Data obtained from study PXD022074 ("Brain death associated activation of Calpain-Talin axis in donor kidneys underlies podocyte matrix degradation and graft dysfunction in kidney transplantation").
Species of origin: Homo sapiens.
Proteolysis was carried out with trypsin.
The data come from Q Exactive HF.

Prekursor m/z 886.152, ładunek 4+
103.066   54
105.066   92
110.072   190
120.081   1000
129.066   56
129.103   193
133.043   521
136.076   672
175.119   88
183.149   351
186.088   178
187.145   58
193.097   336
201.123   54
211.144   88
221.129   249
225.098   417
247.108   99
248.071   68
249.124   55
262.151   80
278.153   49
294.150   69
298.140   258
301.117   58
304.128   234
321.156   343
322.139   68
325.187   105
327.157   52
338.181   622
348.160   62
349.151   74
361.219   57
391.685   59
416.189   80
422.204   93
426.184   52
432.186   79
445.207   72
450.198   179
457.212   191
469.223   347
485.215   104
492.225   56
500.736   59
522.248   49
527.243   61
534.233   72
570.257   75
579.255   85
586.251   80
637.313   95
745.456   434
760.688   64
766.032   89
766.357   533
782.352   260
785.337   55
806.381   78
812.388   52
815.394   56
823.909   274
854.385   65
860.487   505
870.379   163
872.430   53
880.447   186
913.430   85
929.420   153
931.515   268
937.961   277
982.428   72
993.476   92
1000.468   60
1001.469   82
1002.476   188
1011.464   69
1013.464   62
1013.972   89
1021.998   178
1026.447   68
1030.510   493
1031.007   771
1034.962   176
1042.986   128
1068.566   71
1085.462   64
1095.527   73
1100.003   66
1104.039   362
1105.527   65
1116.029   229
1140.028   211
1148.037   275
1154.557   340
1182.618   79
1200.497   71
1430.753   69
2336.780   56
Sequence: SHIMPAEFSSC[+57.0215]PLNSDEEVNKWLHFYEM[+15.9949]K - 90%
Theoretical neutral mass: 3540.5788 Da; Intensity explained: 40%; Cleavages seen: 12 of 28; Protein: Ester hydrolase C11orf54 (C11orf54, Q9H0W9); Measured neutral mass: 3540.579 Da; Residues whose order the peaks leave open: S1-H2, P5-A6, S10-C11, P12-L13, N14-L23, H24-F25, Y26-E27, M28-K29
Interpreted peaks: 110.072 H immonium, 120.081 F immonium, 129.103 y1-18, 133.043 C(cam) immonium, 136.076 Y immonium, 225.098 b2, 294.150 y2, 298.140 internal-PAE, 304.128 internal-FSS-18, 322.139 internal-FSS, 325.187 internal-PLN, 338.181 b3, 445.207 internal-PAEF, 457.212 b8^2+, 469.223 b4, 485.215 internal-C[+57.0215]PLN, 500.736 b9^2+, 527.243 internal-PLNSD, 586.251 y4, 637.313 b6, 766.357 b7, 806.381 y6-64, 870.379 y6, 913.430 b8, 982.428 b9-18, 1000.468 b9, 1042.986 y16^2+, 1148.037 y18^2+